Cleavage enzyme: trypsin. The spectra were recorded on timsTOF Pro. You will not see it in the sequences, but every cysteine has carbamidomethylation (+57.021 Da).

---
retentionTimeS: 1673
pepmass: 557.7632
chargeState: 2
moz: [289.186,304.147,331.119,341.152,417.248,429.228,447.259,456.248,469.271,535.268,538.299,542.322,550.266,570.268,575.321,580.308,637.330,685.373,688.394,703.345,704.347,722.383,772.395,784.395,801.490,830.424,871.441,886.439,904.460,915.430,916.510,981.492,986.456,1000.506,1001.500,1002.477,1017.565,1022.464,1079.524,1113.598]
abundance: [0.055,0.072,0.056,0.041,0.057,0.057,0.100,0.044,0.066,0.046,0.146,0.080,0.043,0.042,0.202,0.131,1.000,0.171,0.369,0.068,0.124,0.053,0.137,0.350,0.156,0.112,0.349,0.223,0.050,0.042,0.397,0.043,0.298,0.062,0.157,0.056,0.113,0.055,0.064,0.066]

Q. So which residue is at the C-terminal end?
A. Arginine, written R.

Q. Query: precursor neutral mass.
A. With 1.00728 as the proton mass, (m/z − 1.00728) × 2 = 1113.512 Da.

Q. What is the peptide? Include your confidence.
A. GADSFGYIER (confident, 99%)

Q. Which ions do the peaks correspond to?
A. 331.119 is b4 | 417.248 is y3 | 580.308 is y4 | 637.330 is y5 | 784.395 is y6 | 871.441 is y7 | 986.456 is y8

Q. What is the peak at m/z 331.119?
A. The peak at m/z 331.119 is the ion b4, which here means the first 4 residues (GADS), charge 1+.

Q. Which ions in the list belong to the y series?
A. y3, y4, y5, y6, y7 and y8.

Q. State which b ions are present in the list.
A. b4.